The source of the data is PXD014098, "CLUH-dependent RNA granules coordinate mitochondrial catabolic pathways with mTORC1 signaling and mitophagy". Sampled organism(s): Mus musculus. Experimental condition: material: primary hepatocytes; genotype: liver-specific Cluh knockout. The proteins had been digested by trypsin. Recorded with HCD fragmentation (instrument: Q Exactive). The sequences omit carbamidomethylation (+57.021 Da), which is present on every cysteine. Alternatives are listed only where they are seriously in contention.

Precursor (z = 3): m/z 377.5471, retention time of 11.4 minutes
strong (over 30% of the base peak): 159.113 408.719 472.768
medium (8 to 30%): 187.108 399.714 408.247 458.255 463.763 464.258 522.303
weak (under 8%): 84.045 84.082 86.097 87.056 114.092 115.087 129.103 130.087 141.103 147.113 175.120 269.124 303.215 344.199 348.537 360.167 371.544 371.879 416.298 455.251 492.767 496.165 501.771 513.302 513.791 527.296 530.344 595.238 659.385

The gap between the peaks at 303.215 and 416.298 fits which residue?
The gap is 113.083, which matches leucine or isoleucine (L/I), residue mass 113.084.

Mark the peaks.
{"imm E-H2O": 84.045, "imm K-NH3": 84.082, "imm L/I": 86.097, "imm N": 87.056, "y1-H2O": 129.103, "y1-NH3": 130.087, "y1": 147.113, "a2": 159.113, "b2": 187.108, "y2": 303.215, "y8(3+)": 348.537, "prec-H2O(3+)": 371.544, "prec-H2O(3+) iso1": 371.879, "y6(2+)": 408.247, "y3": 416.298, "y7-H2O(2+)": 463.763, "y7-NH3(2+)": 464.258, "y7(2+)": 472.768, "b8(2+)": 492.767, "y8-H2O(2+)": 513.302, "y8-NH3(2+)": 513.791, "y8(2+)": 522.303, "y4": 530.344, "y5": 659.385}

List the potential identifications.
SVERENIRK
Confidence: confident, 99%